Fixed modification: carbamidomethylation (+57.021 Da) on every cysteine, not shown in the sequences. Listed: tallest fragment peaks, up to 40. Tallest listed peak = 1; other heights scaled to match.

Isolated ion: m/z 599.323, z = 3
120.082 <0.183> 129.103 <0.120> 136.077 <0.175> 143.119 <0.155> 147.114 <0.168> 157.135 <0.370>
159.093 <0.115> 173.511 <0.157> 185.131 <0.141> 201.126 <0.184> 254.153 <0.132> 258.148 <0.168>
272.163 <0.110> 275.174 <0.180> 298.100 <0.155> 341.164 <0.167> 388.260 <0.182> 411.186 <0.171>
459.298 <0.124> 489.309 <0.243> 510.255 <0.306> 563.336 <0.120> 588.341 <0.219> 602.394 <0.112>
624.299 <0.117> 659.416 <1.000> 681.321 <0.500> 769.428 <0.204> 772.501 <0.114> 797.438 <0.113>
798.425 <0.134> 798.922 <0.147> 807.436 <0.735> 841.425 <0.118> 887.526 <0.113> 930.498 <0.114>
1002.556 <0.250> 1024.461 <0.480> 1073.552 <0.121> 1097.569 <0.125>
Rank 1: HCLVNGLDDIGITLQK [confident, 99%]
Intensity explained: 56%; Bonds covered: 14 of 15; From protein: 3-isopropylmalate dehydratase (LEU1, P07264); Protein's organism: Saccharomyces cerevisiae; Observed mass: 1794.947 Da; Order taken from the database: H1-C2
Peak annotations: 147.114 (y1), 275.174 (y2), 388.260 (y3), 489.309 (y4), 602.394 (y5), 659.416 (y6), 772.501 (y7), 887.526 (y8), 1002.556 (y9), 298.100 (b2), 411.186 (b3), 510.255 (b4), 624.299 (b5), 681.321 (b6), 341.164 (b6²⁺), 1024.461 (b9), 129.103 (y1-H2O), 258.148 (y2-NH3), 254.153 (int GIT-H2O), 272.163 (int GIT)

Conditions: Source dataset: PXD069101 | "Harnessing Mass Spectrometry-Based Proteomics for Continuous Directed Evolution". The sample under study is from Saccharomyces cerevisiae. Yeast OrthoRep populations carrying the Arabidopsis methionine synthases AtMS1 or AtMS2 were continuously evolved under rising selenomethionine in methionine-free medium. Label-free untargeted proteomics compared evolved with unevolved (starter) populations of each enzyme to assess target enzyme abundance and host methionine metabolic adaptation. Digestion: trypsin. How were the ions fragmented? By HCD.